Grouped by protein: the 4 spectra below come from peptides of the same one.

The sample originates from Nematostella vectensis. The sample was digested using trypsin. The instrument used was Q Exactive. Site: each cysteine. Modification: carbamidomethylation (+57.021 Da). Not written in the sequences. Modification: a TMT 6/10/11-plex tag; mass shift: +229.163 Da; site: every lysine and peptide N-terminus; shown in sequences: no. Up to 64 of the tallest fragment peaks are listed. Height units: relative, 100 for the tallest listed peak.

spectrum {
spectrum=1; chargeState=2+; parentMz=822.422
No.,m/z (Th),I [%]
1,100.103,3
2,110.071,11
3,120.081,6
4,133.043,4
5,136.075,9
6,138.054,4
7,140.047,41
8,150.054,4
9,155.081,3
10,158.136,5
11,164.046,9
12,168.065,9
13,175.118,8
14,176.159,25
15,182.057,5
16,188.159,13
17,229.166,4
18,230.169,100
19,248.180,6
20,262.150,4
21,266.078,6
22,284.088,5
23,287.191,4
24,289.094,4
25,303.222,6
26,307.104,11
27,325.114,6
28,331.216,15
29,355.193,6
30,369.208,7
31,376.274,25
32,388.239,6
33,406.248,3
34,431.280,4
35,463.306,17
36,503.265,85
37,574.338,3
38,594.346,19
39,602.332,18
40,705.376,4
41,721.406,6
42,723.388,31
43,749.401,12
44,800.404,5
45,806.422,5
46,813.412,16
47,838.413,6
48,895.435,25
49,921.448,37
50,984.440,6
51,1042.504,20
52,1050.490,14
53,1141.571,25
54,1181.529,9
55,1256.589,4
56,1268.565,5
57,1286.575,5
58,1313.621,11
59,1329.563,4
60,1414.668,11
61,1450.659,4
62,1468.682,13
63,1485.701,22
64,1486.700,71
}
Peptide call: TGDVFGDEMSK [0.99]
Peak assignments: 120.081 = Imm-F | 230.169 = cleaved tag | 303.222 = a1+ | 331.216 = b1+ | 376.274 = y1+ | 388.239 = b2+ | 463.306 = y2+ | 503.265 = b3+ | 574.338 = a4+ | 594.346 = y3+ | 602.332 = b4+ | 705.376 = y4-H2O+ | 721.406 = a5+ | 723.388 = y4+ | 749.401 = b5+ | 806.422 = b6+ | 813.412 = precursor-H2O++ | 838.413 = y5+ | 895.435 = y6+ | 921.448 = b7+ | 1042.504 = y7+ | 1050.490 = b8+ | 1141.571 = y8+ | 1181.529 = b9+ | 1256.589 = y9+ | 1268.565 = b10+ | 1313.621 = y10+

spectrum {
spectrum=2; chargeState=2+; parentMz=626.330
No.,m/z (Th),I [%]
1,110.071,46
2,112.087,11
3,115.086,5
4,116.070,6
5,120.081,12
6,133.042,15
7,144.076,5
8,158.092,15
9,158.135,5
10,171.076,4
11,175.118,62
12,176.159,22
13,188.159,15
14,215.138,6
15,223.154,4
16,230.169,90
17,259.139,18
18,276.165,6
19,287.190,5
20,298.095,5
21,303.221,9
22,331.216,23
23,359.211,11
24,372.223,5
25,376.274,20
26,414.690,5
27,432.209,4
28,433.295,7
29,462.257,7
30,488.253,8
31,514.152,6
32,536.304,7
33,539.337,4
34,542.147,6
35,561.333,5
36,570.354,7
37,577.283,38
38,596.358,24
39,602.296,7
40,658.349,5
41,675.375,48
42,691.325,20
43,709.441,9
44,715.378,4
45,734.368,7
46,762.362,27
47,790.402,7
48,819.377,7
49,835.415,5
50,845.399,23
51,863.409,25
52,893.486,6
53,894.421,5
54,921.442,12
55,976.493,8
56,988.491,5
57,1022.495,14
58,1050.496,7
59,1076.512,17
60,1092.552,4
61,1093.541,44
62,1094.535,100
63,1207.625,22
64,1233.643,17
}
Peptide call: TMDNATLTR [0.99]
Peak assignments: 112.087 = Imm-R-NH3 | 158.092 = y1-NH3+ | 175.118 = y1+ | 230.169 = cleaved tag | 259.139 = y2-NH3+ | 276.165 = y2+ | 303.221 = a1+ | 331.216 = b1+ | 372.223 = y3-NH3+ | 462.257 = b2+ | 561.333 = y5+ | 577.283 = b3+ | 658.349 = y6-NH3+ | 675.375 = y6+ | 691.325 = b4+ | 734.368 = a5+ | 762.362 = b5+ | 790.402 = y7+ | 835.415 = a6+ | 845.399 = b6-H2O+ | 863.409 = b6+ | 921.442 = y8+ | 976.493 = b7+

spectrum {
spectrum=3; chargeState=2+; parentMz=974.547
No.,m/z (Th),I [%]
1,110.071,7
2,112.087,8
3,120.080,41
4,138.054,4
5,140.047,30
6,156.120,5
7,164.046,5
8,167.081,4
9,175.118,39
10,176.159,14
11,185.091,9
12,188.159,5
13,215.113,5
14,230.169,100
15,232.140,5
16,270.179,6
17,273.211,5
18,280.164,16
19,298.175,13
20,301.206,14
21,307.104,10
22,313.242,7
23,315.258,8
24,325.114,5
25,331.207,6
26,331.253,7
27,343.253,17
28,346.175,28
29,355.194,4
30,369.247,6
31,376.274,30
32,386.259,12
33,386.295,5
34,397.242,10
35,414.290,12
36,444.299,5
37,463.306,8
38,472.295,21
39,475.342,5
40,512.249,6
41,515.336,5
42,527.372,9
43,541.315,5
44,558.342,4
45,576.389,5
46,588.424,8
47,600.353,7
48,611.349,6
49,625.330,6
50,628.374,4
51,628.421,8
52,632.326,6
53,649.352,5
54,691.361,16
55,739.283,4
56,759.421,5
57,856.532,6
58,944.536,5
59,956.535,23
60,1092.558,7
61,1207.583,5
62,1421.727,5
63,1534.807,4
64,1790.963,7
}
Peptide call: AILTIDEEEELSK [0.99]
Peak assignments: 230.169 = cleaved tag | 273.211 = a1+ | 301.206 = b1+ | 376.274 = y1+ | 386.295 = a2+ | 414.290 = b2+ | 463.306 = y2+ | 527.372 = b3+ | 576.389 = y3+ | 628.421 = b4+ | 856.532 = b6+ | 1092.558 = y7+ | 1207.583 = y8+ | 1421.727 = y10+ | 1534.807 = y11+

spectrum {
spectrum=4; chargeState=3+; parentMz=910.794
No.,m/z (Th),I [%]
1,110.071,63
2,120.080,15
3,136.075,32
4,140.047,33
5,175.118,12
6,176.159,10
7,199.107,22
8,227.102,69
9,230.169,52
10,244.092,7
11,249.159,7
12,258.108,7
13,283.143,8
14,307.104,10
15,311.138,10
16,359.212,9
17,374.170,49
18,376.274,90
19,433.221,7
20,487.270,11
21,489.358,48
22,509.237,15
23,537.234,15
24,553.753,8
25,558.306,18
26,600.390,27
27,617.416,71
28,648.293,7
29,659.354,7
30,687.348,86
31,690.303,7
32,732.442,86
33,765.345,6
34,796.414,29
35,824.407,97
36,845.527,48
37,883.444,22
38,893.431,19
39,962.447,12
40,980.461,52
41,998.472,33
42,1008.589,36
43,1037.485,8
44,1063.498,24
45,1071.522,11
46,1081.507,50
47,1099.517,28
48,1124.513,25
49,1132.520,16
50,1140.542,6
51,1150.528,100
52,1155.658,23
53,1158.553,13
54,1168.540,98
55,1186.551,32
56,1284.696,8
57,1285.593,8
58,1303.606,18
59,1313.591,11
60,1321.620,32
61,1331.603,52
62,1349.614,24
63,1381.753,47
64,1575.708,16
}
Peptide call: EQAEHSSTSYPEFYIDQLK [0.99]
Peak assignments: 110.071 = Imm-H | 120.080 = Imm-F | 136.075 = Imm-Y | 199.107 = internal-PE-CO | 227.102 = internal-PE | 230.169 = cleaved tag | 244.092 = internal-DQ | 283.143 = internal-FY-CO | 311.138 = internal-FY | 359.212 = b1+ | 374.170 = internal-PEF | 376.274 = y1+ | 487.270 = b2+ | 489.358 = y2+ | 537.234 = internal-YPEF | 558.306 = b3+ | 600.390 = y3-NH3+ | 617.416 = y3+ | 659.354 = a4+ | 687.348 = b4+ | 732.442 = y4+ | 765.345 = internal-PEFYID | 796.414 = a5+ | 824.407 = b5+ | 845.527 = y5+ | 893.431 = b6-H2O+ | 980.461 = b7-H2O+ | 998.472 = b7+ | 1008.589 = y6+ | 1071.522 = a8+ | 1081.507 = b8-H2O+ | 1099.517 = b8+ | 1155.658 = y7+ | 1158.553 = a9+ | 1168.540 = b9-H2O+ | 1186.551 = b9+ | 1284.696 = y8+ | 1321.620 = a10+ | 1331.603 = b10-H2O+ | 1349.614 = b10+ | 1381.753 = y9+ | 1575.708 = b12+

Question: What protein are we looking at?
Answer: Uncharacterized protein (NEMVEDRAFT_v1g247373, A7STU3).

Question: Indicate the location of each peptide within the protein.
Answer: EQAEHSSTSYPEFYIDQLK (105-123), TMDNATLTR (334-342), AILTIDEEEELSK (778-790), TGDVFGDEMSK (1120-1130).

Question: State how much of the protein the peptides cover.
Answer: 52 of 1164 residues, which is 4%.